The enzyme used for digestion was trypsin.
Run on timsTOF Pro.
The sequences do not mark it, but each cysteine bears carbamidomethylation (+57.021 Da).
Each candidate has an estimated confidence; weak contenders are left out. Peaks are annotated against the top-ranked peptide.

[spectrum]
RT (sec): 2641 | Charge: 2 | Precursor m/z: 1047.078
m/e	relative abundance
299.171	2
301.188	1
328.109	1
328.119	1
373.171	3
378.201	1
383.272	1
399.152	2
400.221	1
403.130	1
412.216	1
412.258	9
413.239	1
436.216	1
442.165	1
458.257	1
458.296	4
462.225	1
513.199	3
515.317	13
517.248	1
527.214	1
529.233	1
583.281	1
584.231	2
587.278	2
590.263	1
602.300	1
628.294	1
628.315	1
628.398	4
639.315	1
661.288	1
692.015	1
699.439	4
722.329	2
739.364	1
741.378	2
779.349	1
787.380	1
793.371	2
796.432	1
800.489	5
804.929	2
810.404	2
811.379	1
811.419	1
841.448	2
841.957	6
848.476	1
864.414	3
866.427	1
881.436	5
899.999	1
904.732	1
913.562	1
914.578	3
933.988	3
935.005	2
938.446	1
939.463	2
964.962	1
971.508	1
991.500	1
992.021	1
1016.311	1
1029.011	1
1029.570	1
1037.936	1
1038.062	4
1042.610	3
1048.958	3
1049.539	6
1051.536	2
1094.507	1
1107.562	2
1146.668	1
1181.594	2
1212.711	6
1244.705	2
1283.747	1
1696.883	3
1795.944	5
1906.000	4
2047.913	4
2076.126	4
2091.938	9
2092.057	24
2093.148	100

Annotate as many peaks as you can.
  458.296 y4
  515.317 y5
  628.398 y6
  699.439 y7
  800.489 y8
  913.562 y9
  1042.610 y10
  1212.711 y12
  1283.747 y13
  841.448 y17(2+)
  1795.944 y18
  933.988 y19(2+)
  412.258 b4
  739.364 b7
  810.404 b8
  881.436 b9
  938.446 b10
  1051.536 b11
  722.329 b7-NH3
  793.371 b8-NH3
  864.414 b9-NH3
  1038.062 precursor-H2O(2+)
  2093.148 precursor
  299.171 internal LAN
  399.152 internal PDDA
  413.239 internal GLEI

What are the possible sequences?
1. LLANPDDAAGLEITALGPTLK | 99%

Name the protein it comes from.
Urea carboxylase (CCNA_01905, A0A0H3C9E1), residues 491 to 511.